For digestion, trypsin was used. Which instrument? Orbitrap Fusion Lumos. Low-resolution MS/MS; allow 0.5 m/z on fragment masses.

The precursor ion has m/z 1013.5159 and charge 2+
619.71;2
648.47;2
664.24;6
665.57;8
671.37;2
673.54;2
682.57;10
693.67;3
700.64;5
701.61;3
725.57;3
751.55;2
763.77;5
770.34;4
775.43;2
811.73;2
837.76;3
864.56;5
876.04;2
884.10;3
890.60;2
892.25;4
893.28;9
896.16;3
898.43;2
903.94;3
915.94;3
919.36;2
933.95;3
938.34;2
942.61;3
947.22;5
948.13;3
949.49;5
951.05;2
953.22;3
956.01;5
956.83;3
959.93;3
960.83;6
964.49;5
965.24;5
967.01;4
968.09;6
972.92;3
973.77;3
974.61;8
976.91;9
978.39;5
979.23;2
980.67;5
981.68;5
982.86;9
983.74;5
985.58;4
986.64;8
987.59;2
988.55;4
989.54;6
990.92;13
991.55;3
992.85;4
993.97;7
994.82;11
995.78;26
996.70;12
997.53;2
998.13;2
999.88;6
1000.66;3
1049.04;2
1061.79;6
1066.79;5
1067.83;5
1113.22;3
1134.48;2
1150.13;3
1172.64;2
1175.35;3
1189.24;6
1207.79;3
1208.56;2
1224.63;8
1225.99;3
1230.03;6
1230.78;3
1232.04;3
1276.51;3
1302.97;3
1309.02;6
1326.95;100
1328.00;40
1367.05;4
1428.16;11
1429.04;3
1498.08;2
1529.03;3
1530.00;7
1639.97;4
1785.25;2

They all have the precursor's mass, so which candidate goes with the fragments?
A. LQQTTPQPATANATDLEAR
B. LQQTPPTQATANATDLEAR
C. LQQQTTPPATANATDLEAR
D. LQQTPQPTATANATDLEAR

Selected: C, LQQQTTPPATANATDLEAR.

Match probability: 98%
What each peak is: b6-H2O 682.57, b6 700.64, b6 13C 701.61, y17^2+ 893.28, y9 960.83, y10 1061.79, b10 1066.79, y12 1230.03, y13-H2O 1309.02, y13 1326.95, y13 13C 1328.00, y14 1428.16, y14 13C 1429.04, y15 1529.03, y17 1785.25